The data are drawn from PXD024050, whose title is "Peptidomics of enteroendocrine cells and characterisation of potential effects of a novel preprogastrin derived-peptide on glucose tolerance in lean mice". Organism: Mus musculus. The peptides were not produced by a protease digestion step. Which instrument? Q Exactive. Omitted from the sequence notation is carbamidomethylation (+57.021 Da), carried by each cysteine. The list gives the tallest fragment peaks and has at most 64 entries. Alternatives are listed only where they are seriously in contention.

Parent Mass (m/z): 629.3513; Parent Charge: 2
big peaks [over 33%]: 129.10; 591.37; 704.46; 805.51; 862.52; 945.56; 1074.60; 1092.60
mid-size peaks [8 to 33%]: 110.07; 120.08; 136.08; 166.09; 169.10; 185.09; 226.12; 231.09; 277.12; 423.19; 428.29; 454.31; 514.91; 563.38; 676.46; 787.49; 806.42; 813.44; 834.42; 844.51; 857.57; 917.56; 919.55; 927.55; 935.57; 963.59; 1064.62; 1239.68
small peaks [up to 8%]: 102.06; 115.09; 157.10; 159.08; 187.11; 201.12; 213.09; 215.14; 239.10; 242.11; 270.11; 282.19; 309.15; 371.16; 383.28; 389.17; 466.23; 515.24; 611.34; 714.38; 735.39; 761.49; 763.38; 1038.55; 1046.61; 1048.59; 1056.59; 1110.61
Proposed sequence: RILAHLTGTEF
P(correct): 0.99
Close rivals: -
Modified residues: none; Elemental formula: C57H92N16O16; Theoretical neutral mass: 1256.6877 Da; Precursor mass error: +0.3 ppm; Cleavages seen: 7 of 10; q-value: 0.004; Source protein: PDZ and LIM domain protein 7 (Pdlim7, Q3TJD7); Protein's organism: Mus musculus; Observed mass: 1256.688 Da; Order not fixed by the main ion series: R1-L3, T9-E10
Identified fragments: imm E (102.06), imm H (110.07), imm F (120.08), int TG (159.08), y1 (166.09), int LT (215.14), y2-H2O (277.12), b3 (383.28), int TGTE (389.17), b4 (454.31), a5 (563.38), b5 (591.37), a6 (676.46), b6 (704.46), b7-H2O (787.49), b7 (805.51), b8-H2O (844.51), b8 (862.52), b9-H2O (945.56), a10 (1064.62), b10-H2O (1074.60), b10 (1092.60)